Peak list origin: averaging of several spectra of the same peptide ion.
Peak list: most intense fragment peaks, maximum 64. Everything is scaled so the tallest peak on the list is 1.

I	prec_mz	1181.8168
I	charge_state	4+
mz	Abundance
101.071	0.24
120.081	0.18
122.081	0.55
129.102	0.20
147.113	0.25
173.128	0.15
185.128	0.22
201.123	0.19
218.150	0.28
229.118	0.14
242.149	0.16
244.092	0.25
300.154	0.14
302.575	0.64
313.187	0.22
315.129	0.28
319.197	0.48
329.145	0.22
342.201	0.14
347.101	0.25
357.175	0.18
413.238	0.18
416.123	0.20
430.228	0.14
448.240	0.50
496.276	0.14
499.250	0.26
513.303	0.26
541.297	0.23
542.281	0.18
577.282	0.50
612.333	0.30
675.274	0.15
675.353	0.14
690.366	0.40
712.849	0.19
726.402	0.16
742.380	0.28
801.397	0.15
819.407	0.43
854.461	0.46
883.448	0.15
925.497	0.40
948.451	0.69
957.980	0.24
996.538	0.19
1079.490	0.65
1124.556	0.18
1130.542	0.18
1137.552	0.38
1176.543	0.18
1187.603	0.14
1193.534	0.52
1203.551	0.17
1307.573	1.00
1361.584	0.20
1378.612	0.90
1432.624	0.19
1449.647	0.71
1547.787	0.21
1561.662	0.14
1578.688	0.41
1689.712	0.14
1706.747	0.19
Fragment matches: y11 1307.57; y12 1378.61; y13 1449.65; y8 948.45; y9 1079.49; y10 1193.53; y4 448.24; y5 577.28; y3 319.20; b8 854.46; y7 819.41; y14 1578.69; b9 925.50; y6 690.37; b6 612.33; internal AQD 315.13; y2 218.15; a5 513.30; y1 147.11; internal C(+57.02)GE 347.10; internal QD 244.09; imm Q 101.07; b5 541.30; internal QEA 329.15; b2 185.13; b3 313.19; y1-H2O 129.10; y12-NH3 1361.58; y15 1706.75; b10 996.54; y2-NH3 201.12; y13-NH3 1432.62; internal QDL 357.18; imm F 120.08; internal LQ 242.15; y7-H2O 801.40; y4-H2O 430.23; internal DLA 300.15; internal DL 229.12; y14-NH3 1561.66; y15-NH3 1689.71
Shortlist:
1. IAQDLAELAADNQAFLLANHGPVVC(+57.02)GESLQEAANNMEELEETAK, probability 0.99
Bond coverage: 22 of 43; Source protein: 3-oxo-tetronate 4-phosphate decarboxylase (otnC, Q46890); Location: 146-189; Order taken from the database: I1-A2, D4-L5, E7-L8, D11-L29

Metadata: Species of origin: Escherichia coli. The method of fragmentation was HCD.